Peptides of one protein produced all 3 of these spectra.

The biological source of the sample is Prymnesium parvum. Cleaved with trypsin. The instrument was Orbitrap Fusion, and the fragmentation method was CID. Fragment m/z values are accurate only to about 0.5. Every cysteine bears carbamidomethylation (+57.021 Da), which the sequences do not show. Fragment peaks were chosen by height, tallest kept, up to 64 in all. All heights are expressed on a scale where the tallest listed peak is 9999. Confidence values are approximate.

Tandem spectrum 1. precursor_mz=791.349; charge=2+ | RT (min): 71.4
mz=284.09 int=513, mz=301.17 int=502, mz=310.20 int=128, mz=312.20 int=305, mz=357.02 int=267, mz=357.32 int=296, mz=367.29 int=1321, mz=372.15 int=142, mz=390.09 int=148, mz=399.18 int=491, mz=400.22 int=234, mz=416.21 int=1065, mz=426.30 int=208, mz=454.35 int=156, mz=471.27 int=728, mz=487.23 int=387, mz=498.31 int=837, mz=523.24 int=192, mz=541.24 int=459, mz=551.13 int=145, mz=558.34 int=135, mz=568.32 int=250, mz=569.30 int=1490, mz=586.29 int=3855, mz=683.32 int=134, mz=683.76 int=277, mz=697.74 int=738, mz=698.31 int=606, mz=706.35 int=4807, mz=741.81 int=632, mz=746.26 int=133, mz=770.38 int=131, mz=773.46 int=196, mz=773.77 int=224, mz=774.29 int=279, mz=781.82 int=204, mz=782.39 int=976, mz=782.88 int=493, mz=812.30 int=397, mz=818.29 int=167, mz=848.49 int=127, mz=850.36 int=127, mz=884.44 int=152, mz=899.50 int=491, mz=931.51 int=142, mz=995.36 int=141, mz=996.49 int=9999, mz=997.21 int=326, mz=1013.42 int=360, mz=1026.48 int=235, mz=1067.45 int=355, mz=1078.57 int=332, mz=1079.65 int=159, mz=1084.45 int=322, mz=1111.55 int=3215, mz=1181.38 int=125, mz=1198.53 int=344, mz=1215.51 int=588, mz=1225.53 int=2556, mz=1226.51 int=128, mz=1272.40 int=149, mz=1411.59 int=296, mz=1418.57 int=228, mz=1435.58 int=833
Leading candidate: VAWNDPSNEAMGYK (99%)
Fragment ions: y2 at 310.20, y3 at 367.29, y4 at 498.31, y6 at 698.31, y7 at 812.30, y8 at 899.50, y9 at 996.49, y10 at 1111.55, y11 at 1225.53, y12 at 1411.59, y12^2 at 706.35, y13^2 at 741.81, b3 at 357.32, b4 at 471.27, b5 at 586.29, b6 at 683.32, b7 at 770.38, b8 at 884.44, b9 at 1013.42, b10 at 1084.45, b11 at 1215.51, b13 at 1435.58, b5-H2O at 568.32, b10-NH3 at 1067.45, b11-NH3 at 1198.53, b13-NH3 at 1418.57, y5 or b5-NH3 at 569.30, precursor-H2O^2 at 782.39, y11 M+1 at 1226.51

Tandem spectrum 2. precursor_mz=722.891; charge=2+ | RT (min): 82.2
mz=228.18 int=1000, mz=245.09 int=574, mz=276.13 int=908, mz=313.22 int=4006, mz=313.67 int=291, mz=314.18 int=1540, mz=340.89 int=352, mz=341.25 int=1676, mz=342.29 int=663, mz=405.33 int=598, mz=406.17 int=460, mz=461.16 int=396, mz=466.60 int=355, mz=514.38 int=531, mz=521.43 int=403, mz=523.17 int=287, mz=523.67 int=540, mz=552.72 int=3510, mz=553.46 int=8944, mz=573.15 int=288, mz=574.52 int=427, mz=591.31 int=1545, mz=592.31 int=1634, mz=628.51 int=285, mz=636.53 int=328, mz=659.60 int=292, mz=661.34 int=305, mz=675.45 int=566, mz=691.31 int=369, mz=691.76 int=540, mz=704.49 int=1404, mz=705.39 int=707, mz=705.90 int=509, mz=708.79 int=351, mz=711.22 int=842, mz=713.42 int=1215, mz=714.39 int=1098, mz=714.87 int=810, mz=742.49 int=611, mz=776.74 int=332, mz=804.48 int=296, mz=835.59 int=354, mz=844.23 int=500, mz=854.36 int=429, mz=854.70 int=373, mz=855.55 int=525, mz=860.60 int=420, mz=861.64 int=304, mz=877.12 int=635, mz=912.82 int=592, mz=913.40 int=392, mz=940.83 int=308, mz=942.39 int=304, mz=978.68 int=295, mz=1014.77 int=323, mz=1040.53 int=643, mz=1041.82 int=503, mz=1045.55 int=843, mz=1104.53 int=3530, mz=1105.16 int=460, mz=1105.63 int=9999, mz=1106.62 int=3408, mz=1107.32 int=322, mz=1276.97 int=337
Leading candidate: LGGIPM(+15.99)GVISVETR (99%)
Fragment ions: y2 at 276.13, y3 at 405.33, y5 at 591.31, y6 at 704.49, y8 at 860.60, y10 at 1104.53, y10^2 at 552.72, b3 at 228.18, b4 at 341.25, b9 at 854.36, b11 at 1040.53, a4 at 313.22, precursor-NH3^2 at 714.87, y6 M+1 at 705.39

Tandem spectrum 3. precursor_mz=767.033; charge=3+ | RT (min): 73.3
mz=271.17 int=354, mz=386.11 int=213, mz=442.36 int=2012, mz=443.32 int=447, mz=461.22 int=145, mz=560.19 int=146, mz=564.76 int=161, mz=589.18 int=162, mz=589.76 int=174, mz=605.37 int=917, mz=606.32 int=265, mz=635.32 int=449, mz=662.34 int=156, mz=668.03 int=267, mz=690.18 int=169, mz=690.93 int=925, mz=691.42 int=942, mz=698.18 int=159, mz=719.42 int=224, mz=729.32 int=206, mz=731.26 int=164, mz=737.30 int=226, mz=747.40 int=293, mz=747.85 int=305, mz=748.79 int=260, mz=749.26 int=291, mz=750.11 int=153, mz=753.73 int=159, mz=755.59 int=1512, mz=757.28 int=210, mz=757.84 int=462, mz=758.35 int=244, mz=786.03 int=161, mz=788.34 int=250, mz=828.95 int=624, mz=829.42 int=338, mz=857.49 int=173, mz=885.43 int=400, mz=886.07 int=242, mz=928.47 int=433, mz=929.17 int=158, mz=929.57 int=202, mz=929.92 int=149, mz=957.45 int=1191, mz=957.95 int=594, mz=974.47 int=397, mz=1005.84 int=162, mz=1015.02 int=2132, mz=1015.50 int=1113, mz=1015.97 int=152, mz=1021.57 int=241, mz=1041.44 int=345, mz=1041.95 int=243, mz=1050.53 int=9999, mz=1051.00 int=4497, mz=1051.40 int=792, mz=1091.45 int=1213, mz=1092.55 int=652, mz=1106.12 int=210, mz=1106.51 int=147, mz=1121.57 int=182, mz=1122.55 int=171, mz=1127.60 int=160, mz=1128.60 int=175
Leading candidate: AQADGSLYVAYGTENHQLYAK (99%)
Fragment ions: y11^3 at 442.36, y13^2 at 747.40, y14^2 at 828.95, y15^2 at 885.43, y17^2 at 957.45, y18^2 at 1015.02, y19^2 at 1050.53, b3 at 271.17, b4 at 386.11, y5-NH3 at 605.37, b8-H2O at 788.34, y5-NH3 M+1 at 606.32

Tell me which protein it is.
Acetyl-CoA carboxylase (AB1Y20_014521, A0AB34IBJ9).